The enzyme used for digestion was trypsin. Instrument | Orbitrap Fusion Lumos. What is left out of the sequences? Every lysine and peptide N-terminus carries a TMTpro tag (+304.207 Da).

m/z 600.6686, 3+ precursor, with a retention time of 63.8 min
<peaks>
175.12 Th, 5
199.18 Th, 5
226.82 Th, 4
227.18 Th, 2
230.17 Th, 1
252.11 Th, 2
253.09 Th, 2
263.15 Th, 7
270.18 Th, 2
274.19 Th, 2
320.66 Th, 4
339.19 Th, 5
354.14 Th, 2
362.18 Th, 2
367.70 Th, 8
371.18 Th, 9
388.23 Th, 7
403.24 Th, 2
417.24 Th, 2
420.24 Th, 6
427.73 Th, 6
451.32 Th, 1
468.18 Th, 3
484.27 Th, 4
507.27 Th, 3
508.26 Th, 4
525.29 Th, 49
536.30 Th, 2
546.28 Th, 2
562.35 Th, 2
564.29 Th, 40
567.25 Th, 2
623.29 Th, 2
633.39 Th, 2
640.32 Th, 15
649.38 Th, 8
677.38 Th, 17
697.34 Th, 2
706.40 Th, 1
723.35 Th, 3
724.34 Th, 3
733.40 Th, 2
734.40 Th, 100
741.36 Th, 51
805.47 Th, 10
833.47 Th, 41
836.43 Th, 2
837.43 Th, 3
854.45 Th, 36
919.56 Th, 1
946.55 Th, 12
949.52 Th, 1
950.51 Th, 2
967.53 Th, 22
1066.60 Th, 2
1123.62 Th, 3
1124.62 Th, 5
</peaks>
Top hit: DSGLGVLITDHNVR
Est. probability: 99%
Molecular formula: C71[13C]7H131N21[15N]2O25
Monoisotopic mass: 1798.9862 Da
Error: -1.2 ppm
Intensity explained: 94%
Bond coverage: 13 of 13
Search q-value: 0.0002
Observed mass: 1798.984 Da
Stretches of unproven order: none
Identified fragments: 175.12 -> y1; 199.18 -> internal-LI-CO; 227.18 -> internal-LI; 252.11 -> internal-HN; 253.09 -> internal-DH; 263.15 -> y4^2; 270.18 -> internal-LGV; 274.19 -> y2; 320.66 -> y5^2; 354.14 -> internal-TDH; 362.18 -> y6-H2O^2; 371.18 -> y6^2; 388.23 -> y3; 420.24 -> b1; 427.73 -> y7^2; 468.18 -> internal-TDHN; 484.27 -> y8^2; 507.27 -> b2; 508.26 -> y4-NH3; 525.29 -> y4; 536.30 -> a3; 546.28 -> b3-H2O; 564.29 -> b3; 623.29 -> y5-NH3; 640.32 -> y5; 649.38 -> a4; 677.38 -> b4; 706.40 -> a5; 723.35 -> y6-H2O; 724.34 -> y6-NH3; 734.40 -> b5; 741.36 -> y6; 805.47 -> a6; 833.47 -> b6; 836.43 -> y7-H2O; 837.43 -> y7-NH3; 854.45 -> y7; 946.55 -> b7; 949.52 -> y8-H2O; 950.51 -> y8-NH3; 967.53 -> y8; 1066.60 -> y9; 1123.62 -> y10; 1124.62 -> y10+i